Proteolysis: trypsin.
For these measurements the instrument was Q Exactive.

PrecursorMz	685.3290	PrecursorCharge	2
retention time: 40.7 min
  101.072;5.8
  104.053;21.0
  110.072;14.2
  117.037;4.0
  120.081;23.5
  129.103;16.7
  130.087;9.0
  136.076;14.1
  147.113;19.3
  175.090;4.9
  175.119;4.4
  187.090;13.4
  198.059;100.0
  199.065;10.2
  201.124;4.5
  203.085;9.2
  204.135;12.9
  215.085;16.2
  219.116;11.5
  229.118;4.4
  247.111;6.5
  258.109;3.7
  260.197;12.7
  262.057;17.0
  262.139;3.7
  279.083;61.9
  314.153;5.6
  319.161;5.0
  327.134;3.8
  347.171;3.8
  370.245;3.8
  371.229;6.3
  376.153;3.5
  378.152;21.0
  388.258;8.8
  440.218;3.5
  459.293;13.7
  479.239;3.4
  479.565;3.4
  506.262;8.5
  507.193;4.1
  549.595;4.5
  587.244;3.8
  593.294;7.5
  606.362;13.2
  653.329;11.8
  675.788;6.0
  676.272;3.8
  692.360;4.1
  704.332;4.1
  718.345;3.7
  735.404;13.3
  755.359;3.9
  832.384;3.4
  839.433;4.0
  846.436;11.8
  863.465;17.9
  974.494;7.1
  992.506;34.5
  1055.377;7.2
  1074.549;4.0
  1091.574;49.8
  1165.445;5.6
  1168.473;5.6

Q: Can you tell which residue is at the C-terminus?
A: Lysine (K)

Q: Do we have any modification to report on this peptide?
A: Yes, report oxidation on M2.

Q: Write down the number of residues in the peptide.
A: 11 residues in total.

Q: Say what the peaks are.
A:
y1 +K	147.113
y2 +L	260.197
y3 +Q	388.258
y4 +A	459.293
y5 +F	606.362
y6 +E	735.404
y7 +Q	863.465
y8 +E	992.506
y9 +V	1091.574
b2 +MM[Oxidation]	279.083
b3 +V	378.152
b4 +E	507.193
y1-18	129.103
y1-17	130.087
y3-18	370.245
y3-17	371.229
y7-17	846.436
y8-18	974.494
y9-17	1074.549
b2-64	215.085
b3-64	314.153
p-64^2+	653.329
int(VE-28)	201.124
int(FA)	219.116
int(VE)	229.118
int(M[Oxidation]V)	247.111
int(EQ)	258.109
int(FAQ)	347.171
int(M[Oxidation]VE)	376.153
immonium Q	101.072
immonium M	104.053
immonium F	120.081

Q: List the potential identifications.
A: MM[Oxidation]VEQEFAQLK, fairly high / M[Oxidation]MVEQEFAQLK, very low